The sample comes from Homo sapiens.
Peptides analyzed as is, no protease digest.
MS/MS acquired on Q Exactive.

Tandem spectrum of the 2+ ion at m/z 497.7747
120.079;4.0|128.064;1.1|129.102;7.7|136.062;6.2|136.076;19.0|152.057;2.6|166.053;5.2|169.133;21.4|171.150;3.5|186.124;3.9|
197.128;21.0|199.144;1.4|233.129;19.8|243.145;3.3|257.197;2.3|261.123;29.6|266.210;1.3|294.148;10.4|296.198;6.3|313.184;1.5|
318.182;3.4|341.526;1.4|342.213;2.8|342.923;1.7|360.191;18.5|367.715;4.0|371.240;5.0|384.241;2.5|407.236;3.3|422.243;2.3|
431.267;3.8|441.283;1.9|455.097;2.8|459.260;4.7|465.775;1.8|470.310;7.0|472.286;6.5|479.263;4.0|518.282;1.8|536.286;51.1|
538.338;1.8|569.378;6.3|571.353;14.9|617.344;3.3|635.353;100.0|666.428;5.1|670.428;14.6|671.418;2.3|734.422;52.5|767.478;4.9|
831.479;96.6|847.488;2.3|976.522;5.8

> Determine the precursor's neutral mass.
993.535 Da, which is the difference m/z − 1.00728 multiplied by 2.

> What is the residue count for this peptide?
It has 9 residues.

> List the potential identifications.
YPVVGGKKM(ox) - 99%

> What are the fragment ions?
y1+ 166.053
y2+ 294.148
y3+ 422.243
y4+ 479.263
y5+ 536.286
y6+ 635.353
y6++ 318.182
y7+ 734.422
y7++ 367.715
y8+ 831.479
b2+ 261.123
b3+ 360.191
b4+ 459.260
y5-CH4SO+ 472.286
y6-CH4SO+ 571.353
y7-CH4SO+ 670.428
y8-CH4SO+ 767.478
a2+ 233.129
a4+ 431.267
precursor-CH4SO++ 465.775
int PV-CO 169.133
int VV-CO 171.150
int GK 186.124
int PV 197.128
int VV 199.144
int GGK 243.145
int KK 257.197
int PVV 296.198
int VVGG 313.184
int VGGK 342.213
int GGKK 371.240
int PVVGGK 538.338
imm. Y 136.076

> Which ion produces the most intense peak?
The annotation at m/z 635.353 is y6+, which stands for the last 6 residues (VGGKKM), charge 1+.

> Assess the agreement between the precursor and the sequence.
The error is +3.1 ppm relative to the theoretical m/z of 497.7731.